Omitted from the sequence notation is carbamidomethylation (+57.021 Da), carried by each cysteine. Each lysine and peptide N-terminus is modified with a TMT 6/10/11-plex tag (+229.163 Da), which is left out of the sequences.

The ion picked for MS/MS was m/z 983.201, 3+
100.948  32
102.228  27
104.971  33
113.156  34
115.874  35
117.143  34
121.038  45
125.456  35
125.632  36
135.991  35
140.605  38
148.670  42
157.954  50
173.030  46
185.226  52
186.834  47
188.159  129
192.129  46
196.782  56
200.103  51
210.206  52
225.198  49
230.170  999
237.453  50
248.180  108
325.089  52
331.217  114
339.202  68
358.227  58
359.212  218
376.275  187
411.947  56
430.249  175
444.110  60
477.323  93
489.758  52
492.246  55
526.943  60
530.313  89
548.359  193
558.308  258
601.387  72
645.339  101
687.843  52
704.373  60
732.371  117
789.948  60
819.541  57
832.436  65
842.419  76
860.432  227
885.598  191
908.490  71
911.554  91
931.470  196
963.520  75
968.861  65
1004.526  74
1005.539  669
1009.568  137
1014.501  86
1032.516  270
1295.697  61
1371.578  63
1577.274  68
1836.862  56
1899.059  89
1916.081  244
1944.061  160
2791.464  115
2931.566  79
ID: EAQSSQATPLQTNKPGSSEATK
Posterior probability: 99%
Modifications: only the fixed ones | Formula: C116[13C]12H214N31[15N]3O44 | Cleavages seen: 14 of 21 | Protein match: 5'-3' exoribonuclease 1 (Xrn1, P97789) | Position in protein: 1637-1658 | Residues whose order the peaks leave open: P9-K14, G16-S18
Labelled peaks:
int. AQ	200.103
whole tag	230.170
a(1)	331.217
y(4)^2	339.202
b(1)	359.212
y(1)	376.275
b(2)	430.249
y(2)	477.323
a(3)	530.313
y(3)	548.359
b(3)	558.308
b(4)	645.339
a(5)	704.373
b(5)	732.371
a(6)	832.436
b(6)-18	842.419
b(6)	860.432
y(7)	908.490
int. PLQTNK	911.554
b(7)	931.470
b(14)-17^2	963.520
y(8)	1005.539
b(8)-18	1014.501
b(8)	1032.516
y(14)-17	1899.059
y(14)	1916.081

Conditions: Organism: Mus musculus. Conditions of this sample: strain: C57BL/6J; genotype: wild type. For digestion, trypsin was used. Data acquired on Orbitrap Fusion Lumos.